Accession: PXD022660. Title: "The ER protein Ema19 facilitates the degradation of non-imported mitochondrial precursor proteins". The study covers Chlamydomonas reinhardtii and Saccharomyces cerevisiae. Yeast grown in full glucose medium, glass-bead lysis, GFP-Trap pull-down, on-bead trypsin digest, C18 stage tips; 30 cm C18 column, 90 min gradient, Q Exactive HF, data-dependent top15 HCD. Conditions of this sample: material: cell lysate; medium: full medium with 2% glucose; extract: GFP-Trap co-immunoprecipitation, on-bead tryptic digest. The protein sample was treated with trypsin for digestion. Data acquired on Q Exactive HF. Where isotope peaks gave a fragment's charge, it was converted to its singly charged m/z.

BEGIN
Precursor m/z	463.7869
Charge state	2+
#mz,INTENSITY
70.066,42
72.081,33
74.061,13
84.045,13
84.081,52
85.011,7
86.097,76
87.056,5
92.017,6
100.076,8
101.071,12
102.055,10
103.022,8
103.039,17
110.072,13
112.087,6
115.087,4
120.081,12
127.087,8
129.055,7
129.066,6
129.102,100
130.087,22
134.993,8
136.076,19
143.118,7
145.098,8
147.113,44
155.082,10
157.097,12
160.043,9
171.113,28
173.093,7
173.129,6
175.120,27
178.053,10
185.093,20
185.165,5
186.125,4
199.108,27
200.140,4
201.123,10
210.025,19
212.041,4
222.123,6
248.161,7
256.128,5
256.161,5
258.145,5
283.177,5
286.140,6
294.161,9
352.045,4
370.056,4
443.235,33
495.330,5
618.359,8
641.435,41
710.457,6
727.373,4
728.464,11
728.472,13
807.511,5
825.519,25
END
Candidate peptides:
  TPSPGKLVK, probability 99%
Elemental formula: C42H75N11O12
Calculated monoisotopic mass: 925.5597 Da
Precursor mass error: -0.5 ppm
Share of listed intensity explained: 56%
Bond coverage: 4 of 8
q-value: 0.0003
Organism: Saccharomyces cerevisiae
Measured neutral mass: 925.559 Da
Order taken from the database: P4-V8
Annotation:
- 70.066: imm P
- 72.081: imm V
- 74.061: a1
- 84.081: imm K-NH3
- 86.097: imm L/I
- 129.102: y1-H2O
- 130.087: y1-NH3
- 147.113: y1
- 171.113: a2
- 199.108: b2
- 258.145: a3
- 283.177: internal PGK
- 286.140: b3
- 495.330: internal PGKLV
- 641.435: y6
- 710.457: y7-H2O
- 728.464: y7
- 807.511: y8-H2O
- 825.519: y8